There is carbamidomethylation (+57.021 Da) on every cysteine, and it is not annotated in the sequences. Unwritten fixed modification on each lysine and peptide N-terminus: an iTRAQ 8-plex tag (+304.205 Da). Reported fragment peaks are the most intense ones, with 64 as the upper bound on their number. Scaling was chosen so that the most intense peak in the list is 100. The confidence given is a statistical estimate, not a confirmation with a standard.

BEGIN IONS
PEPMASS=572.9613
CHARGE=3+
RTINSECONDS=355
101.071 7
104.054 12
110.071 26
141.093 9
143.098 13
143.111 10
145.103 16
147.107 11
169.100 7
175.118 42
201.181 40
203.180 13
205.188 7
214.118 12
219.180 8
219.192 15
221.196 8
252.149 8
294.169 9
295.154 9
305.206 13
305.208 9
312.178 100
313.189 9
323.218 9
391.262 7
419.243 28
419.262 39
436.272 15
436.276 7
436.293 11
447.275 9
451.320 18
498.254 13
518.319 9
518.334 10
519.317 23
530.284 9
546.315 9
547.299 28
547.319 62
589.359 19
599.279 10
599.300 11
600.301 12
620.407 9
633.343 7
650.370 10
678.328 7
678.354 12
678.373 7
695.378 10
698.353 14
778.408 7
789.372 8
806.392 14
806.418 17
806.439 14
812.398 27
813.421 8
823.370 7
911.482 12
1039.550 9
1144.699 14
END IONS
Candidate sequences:
1. NQMQVNVTADHR (prob. 0.99)
Modifications: only the fixed ones | Mass error: -3.5 ppm | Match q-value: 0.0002 | Precursor neutral mass: 1715.862 Da | Stretches of unproven order: T8-D10
Matched peaks:
ion	m/z
y1	175.118
y2	312.178
y5	599.300
y6	698.353
y7	812.398
y8	911.482
b1	419.262
b2	547.319
b3	678.354
b4	806.418
y2-H2O	294.169
y2-NH3	295.154
b2-NH3	530.284
b4-NH3	789.372
a1	391.262
a2	519.317
a3	650.370
VN internal	214.118
VNV internal	313.189
imm. Q	101.071
imm. M	104.054
imm. H	110.071

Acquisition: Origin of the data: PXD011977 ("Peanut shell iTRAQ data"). Species sampled: Arachis hypogaea. Recorded for this sample: run type: fraction series; material: shell; extract: high-pH reversed-phase peptide fraction; itraq channels: mixed treatment conditions. The enzyme used for digestion was trypsin. Analysis was carried out on TripleTOF 5600.